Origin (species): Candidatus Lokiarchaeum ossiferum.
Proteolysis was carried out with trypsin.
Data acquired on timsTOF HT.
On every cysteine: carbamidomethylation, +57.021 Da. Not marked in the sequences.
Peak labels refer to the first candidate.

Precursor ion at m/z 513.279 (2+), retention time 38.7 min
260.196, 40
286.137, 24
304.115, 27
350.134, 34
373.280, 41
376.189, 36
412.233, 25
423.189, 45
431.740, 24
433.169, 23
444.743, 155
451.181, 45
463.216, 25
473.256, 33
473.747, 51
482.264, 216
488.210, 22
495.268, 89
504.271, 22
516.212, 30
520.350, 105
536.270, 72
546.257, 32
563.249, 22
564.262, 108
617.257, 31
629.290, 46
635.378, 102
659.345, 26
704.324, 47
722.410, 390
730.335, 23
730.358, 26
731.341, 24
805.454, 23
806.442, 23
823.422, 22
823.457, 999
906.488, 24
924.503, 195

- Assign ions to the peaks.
  y2 +LK 260.196 | y3 +L 373.280 | y4 +F 520.350 | y5 +D 635.378 | y6 +S 722.410 | y7 +T 823.457 | y7^2 412.233 | y8 +T 924.503 | y7-18 805.454 | y8-18 906.488 | b3-18 286.137 | prec-18^2 504.271 | internal TSD 304.115 | internal SDF 350.134 | internal DFL 376.189 | internal TSDF 451.181 | internal SDFL 463.216

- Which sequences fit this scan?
  TTTSDFLLK
Estimated probability: 0.99

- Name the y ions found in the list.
  y2, y3, y4, y5, y6, y7 and y8.